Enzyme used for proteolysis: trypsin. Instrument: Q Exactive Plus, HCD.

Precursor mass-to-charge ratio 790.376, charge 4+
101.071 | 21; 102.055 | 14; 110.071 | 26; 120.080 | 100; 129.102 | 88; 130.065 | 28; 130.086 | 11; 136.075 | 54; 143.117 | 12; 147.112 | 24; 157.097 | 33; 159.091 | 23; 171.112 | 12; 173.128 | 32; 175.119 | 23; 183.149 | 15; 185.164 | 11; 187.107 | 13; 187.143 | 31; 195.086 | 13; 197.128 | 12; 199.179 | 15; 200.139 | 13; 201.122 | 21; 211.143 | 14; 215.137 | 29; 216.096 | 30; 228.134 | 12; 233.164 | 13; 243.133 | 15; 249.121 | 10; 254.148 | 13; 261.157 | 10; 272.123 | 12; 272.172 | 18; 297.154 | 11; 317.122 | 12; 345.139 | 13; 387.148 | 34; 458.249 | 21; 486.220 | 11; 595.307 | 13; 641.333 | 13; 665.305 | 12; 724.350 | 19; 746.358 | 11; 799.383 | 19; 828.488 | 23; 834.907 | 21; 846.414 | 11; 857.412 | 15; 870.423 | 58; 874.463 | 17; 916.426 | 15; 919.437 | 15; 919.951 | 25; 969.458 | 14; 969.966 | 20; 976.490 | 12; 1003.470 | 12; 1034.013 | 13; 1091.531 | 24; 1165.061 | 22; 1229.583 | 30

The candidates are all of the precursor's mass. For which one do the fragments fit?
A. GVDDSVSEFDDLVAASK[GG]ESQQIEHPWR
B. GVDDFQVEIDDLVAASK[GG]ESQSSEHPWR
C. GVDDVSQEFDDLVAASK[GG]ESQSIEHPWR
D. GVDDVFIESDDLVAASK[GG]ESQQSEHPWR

Answer: C
Matching b and y ions: 7 for A, 9 for B, 17 for C and 9 for D.

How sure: very high
Assigned peaks:
120.080: immonium F
129.102: a2
870.423: y14++
387.148: b4
157.097: b2
173.128: internal SI-CO
1229.583: y20++
216.096: internal SQ
215.137: internal IE-CO
110.071: immonium H
919.951: y15++
1091.531: y18++
175.119: y1
159.091: immonium W
1165.061: y19++
201.122: internal SI
834.907: y13++
101.071: immonium Q
458.249: y3
799.383: y12++
724.350: y5
243.133: internal IE
102.055: immonium E
345.139: internal SQE
187.107: internal VS
595.307: y4
1034.013: y17++
272.123: b3
976.490: y16++
143.117: internal VA-CO
171.112: internal VA
486.220: b5